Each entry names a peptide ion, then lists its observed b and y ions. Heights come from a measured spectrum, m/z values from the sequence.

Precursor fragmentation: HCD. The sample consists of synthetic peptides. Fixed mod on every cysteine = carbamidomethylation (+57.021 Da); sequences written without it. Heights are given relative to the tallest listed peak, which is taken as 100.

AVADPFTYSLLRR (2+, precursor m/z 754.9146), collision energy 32
1334.710 ... 1 "b12" / 1152.652 ... 2 "y9" / 908.531 ... 1 "y7" / 669.862 ... 2 "y11(2+)"
634.343 ... 1 "y10(2+)" / 576.830 ... 100 "y9(2+)" / 357.177 ... 1 "b4" / 242.150 ... 1 "b3"
175.119 ... 6 "y1" / 171.113 ... 4 "b2"

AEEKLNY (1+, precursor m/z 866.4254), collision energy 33
685.352 ... 23 "b6" / 666.346 ... 12 "y5" / 571.309 ... 100 "b5" / 537.303 ... 24 "y4"
458.225 ... 23 "b4" / 409.208 ... 3 "y3" / 330.130 ... 32 "b3" / 296.124 ... 6 "y2"
201.087 ... 43 "b2"

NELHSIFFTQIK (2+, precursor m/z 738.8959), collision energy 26
1330.679 ... 10 "b11" / 1233.699 ... 11 "y10" / 1217.595 ... 16 "b10" / 1120.615 ... 67 "y9"
1089.536 ... 7 "b9" / 988.489 ... 13 "b8" / 983.556 ... 100 "y8" / 896.524 ... 28 "y7"
841.420 ... 18 "b7" / 783.440 ... 47 "y6" / 694.352 ... 20 "b6" / 681.874 ... 8 "y11(2+)"
665.843 ... 3 "b11(2+)" / 636.372 ... 18 "y5" / 617.353 ... 50 "y10(2+)" / 609.301 ... 4 "b10(2+)"
581.268 ... 24 "b5" / 560.811 ... 80 "y9(2+)" / 545.272 ... 6 "b9(2+)" / 494.748 ... 4 "b8(2+)"
494.236 ... 46 "b4" / 489.303 ... 20 "y4" / 388.255 ... 8 "y3" / 357.177 ... 34 "b3"
260.197 ... 22 "y2" / 244.093 ... 61 "b2" / 147.113 ... 24 "y1"